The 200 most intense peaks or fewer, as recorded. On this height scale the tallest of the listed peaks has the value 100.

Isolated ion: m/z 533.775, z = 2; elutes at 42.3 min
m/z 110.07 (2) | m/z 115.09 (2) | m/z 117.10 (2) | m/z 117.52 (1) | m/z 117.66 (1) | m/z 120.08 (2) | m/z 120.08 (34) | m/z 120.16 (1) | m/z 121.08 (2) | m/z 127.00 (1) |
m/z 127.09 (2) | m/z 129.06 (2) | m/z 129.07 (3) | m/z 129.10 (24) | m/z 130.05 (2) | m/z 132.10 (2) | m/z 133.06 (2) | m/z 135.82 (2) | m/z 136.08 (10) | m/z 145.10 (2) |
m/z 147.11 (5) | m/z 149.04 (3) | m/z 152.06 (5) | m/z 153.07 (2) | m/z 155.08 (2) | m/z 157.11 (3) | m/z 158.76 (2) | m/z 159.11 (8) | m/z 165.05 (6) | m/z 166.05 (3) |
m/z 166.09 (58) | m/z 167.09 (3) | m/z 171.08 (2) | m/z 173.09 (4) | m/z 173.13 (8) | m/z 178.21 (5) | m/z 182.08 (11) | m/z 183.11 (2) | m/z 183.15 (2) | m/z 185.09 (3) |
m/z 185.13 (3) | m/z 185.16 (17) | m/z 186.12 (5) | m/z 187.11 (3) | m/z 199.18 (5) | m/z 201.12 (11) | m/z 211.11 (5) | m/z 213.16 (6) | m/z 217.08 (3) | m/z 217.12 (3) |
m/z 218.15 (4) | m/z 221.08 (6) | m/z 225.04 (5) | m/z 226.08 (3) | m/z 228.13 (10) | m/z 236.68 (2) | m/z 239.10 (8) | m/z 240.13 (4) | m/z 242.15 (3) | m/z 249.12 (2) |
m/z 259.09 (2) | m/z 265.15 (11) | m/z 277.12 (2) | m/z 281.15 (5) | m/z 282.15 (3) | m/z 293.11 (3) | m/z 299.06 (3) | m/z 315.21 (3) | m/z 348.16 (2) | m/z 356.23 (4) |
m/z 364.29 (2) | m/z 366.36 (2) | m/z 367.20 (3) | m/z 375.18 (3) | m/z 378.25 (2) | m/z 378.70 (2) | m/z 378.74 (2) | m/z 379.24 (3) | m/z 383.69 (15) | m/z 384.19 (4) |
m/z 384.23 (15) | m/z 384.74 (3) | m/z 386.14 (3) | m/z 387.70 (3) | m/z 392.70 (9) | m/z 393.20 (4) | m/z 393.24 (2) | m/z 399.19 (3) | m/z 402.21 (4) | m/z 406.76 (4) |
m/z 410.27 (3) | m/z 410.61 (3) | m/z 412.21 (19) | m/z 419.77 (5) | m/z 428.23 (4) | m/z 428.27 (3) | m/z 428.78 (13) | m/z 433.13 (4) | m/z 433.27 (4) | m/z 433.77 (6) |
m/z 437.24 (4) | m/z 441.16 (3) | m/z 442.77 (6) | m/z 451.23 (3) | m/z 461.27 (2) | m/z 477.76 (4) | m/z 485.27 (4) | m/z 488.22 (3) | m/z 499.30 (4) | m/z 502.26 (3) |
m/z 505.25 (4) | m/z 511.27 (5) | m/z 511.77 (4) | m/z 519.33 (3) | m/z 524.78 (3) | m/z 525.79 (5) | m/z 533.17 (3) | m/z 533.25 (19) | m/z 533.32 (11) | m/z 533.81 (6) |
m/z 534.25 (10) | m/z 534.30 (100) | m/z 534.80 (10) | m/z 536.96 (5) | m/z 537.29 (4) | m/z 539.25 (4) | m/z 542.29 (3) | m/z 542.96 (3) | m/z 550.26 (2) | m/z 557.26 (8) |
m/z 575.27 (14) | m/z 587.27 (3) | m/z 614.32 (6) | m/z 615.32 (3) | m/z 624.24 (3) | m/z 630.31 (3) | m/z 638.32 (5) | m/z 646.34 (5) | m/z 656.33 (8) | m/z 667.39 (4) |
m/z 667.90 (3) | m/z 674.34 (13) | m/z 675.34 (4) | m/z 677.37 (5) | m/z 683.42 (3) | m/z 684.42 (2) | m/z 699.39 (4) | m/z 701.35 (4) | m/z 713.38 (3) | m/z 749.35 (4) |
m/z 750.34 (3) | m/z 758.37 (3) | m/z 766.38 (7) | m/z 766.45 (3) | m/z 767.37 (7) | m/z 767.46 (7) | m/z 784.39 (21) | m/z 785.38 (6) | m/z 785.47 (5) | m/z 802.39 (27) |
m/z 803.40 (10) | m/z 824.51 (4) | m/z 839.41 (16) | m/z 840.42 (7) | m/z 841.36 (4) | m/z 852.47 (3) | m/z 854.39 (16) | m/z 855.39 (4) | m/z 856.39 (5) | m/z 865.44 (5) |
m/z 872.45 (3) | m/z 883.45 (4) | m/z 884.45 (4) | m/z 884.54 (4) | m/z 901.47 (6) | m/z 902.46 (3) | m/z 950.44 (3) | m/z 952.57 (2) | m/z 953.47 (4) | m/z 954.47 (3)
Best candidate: VQKEESTVF
Certainty: secure, 99%
PTMs: none
Calculated mass: 1065.5342 Da
Backbone bonds with an ion: 7 of 8
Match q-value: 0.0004
Source protein: Myotubularin-related protein 5 (SBF1, O95248)
Location: 747-755
Neutral mass: 1065.535 Da
Order not shown by the fragments: V1-Q2
Peak annotations: y1 = 166.09; imm(F) = 120.08; b7 = 802.39; b7-H2O = 784.39; y7 = 839.41; y2 = 265.15; b2 = 228.13; b7 iso1 = 803.40; b7-H2O^2+ = 392.70; y7 iso1 = 840.42; b8 = 901.47; b7-NH3 = 785.38; b5 = 614.32; b2-NH3 = 211.11; b8-H2O = 883.45; b7-H2O^2+ iso1 = 393.20; b8-H2O iso1 = 884.45; b4 = 485.27; b3 = 356.23; b6 = 701.35; b8 iso1 = 902.46; b8^2+ = 451.23; p-H2O^2+ = 524.78; y1 iso1 = 167.09; y8-NH3 = 950.44; b5 iso1 = 615.32; imm(F) iso1 = 121.08

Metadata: In terms of species, the sample is from Homo sapiens. Experimental condition: extract: HLA-I bound peptides (immunoprecipitation). The spectra come from peptides that were not subjected to protease digestion. Fragmentation by HCD; spectra measured on Orbitrap Fusion Lumos.